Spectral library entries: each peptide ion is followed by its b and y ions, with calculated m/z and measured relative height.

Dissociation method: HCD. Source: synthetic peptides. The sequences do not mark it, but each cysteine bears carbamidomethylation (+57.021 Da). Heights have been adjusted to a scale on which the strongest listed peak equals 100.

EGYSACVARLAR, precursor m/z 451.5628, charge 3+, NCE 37
175.119	45	y1
187.071	3	b2
246.156	5	y2
258.174	1	y4++
293.693	5	y5++
343.227	12	y6++
359.240	7	y3
423.242	34	y7++
458.761	52	y8++
502.277	100	y9++
583.809	11	y10++
586.378	3	y5
612.319	10	y11++
685.447	2	y6

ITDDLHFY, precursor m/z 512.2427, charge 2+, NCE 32
182.081	16	y1
215.139	36	b2
329.150	12	y2
348.172	3	b6++
445.193	7	b4
455.701	3	y7++
466.208	76	y3
579.293	27	y4
694.320	16	y5
695.336	10	b6
809.346	51	y6
910.394	100	y7

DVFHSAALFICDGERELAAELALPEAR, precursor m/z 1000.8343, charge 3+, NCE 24
175.119	56	y1
246.156	32	y2
472.251	27	y4
499.230	53	b4
586.262	36	b5
656.373	14	y6
728.336	23	b7
812.936	100	y15++
841.420	34	b8
870.450	41	y16++
924.423	15	b16++
950.465	46	y17++
1007.007	28	y18++
1016.483	19	b18++
1080.541	58	y19++
1137.083	39	y20++
1172.602	68	y21++
1208.120	55	y22++
1208.584	76	b22++
1251.636	81	y23++
1265.126	44	b23++
1320.166	37	y24++
1376.630	30	b12

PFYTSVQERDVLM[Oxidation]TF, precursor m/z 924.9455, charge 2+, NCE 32
166.086	6	y1
245.128	100	b2
267.134	17	y2
408.192	35	b3
414.169	12	y3
509.239	18	b4
527.253	3	y4
596.271	7	b5
612.288	23	b10++
661.822	15	b11++
695.340	4	b6
718.364	7	b12++
791.882	8	b13++
823.398	1	b7
842.406	2	b14++
897.450	8	y7
1026.492	8	y8
1108.542	3	b9
1154.551	23	y9
1223.569	18	b10
1253.620	11	y10
1322.638	16	b11
1340.651	23	y11
1435.722	20	b12
1441.699	21	y12
1582.757	3	b13
1604.762	14	y13

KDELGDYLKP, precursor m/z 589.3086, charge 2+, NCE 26
116.071	51	y1
244.129	5	b2
244.166	18	y2
357.250	1	y3
373.172	4	b3
411.187	1	b7++
486.256	4	b4
520.313	7	y4
531.777	10	b9++
543.277	2	b5
658.304	15	b6
692.361	5	y6
805.445	3	y7
821.368	17	b7
934.452	100	b8
1049.515	10	y9
1062.547	34	b9

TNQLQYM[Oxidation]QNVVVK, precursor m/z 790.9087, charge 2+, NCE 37
147.113	51	y1
216.098	77	b2
246.181	46	y2
344.156	100	b3
345.250	33	y3
444.318	14	y4
457.241	22	b4
558.361	21	y5
585.299	5	b5
686.420	18	y6
833.455	18	y7
996.518	27	y8
1124.577	13	y9
1237.661	5	y10

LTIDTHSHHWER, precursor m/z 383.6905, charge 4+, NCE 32
175.119	48	y1
215.139	22	b2
304.162	21	y2
314.154	38	y4++
330.155	10	y7+++
363.837	7	y8+++
382.683	11	y5++
402.180	3	y9+++
426.199	19	y6++
490.241	81	y3
494.728	50	y7++
545.252	41	y8++
602.766	90	y9++
627.300	84	y4
659.308	9	y10++
764.359	68	y5
851.391	100	y6
988.450	7	y7

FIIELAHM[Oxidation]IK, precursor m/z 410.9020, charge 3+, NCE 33
147.113	91	y1
260.197	54	y2
261.160	51	b2
272.649	14	y4++
308.168	17	y5++
364.710	29	y6++
407.232	33	y3
429.231	24	y7++
485.773	26	y8++
503.286	6	b4
544.291	65	y4
615.328	80	y5
728.412	100	y6
857.455	68	y7
970.539	5	y8

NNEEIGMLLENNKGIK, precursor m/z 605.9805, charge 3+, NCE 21
147.113	3	y1
229.093	29	b2
358.136	12	b3
401.725	1	y7++
458.267	4	y8++
487.178	7	b4
514.809	7	y9++
559.356	1	y5
580.329	5	y10++
608.840	89	y11++
665.382	56	y12++
673.399	2	y6
729.903	71	y13++
794.424	100	y14++
802.442	3	y7
851.446	17	y15++
915.526	3	y8

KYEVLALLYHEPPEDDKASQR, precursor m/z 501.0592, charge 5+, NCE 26
175.119	5	y1
292.166	5	b2
295.174	8	y5++
303.178	2	y2
352.688	29	y6++
381.519	7	y10+++
390.210	8	y3
410.201	10	y7++
421.208	13	b3
461.247	23	y4
470.220	32	y12+++
520.277	79	b4
523.249	14	y9++
524.574	44	y13+++
562.269	55	y14+++
571.775	68	y10++
589.342	6	y5
599.964	70	y15+++
599.973	70	b15+++
623.643	100	y16+++
633.361	36	b5
636.297	12	y11++
661.337	11	y17+++
680.369	2	b11++
704.398	32	b6
704.826	22	y12++
728.895	2	b12++
786.358	15	y13++
817.482	9	b7
819.396	3	y7
842.900	7	y14++
899.442	2	y15++
899.457	2	b15++
1045.491	4	y9
1142.544	10	y10

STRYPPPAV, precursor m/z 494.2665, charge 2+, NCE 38
118.086	10	y1
189.123	1	y2
254.629	8	b4++
286.176	8	y3
303.156	100	b5++
345.188	20	b3
351.682	62	b6++
383.229	15	y4
400.208	10	b7++
508.251	53	b4
605.304	21	b5
702.357	6	b6
799.446	2	y7
870.447	10	b8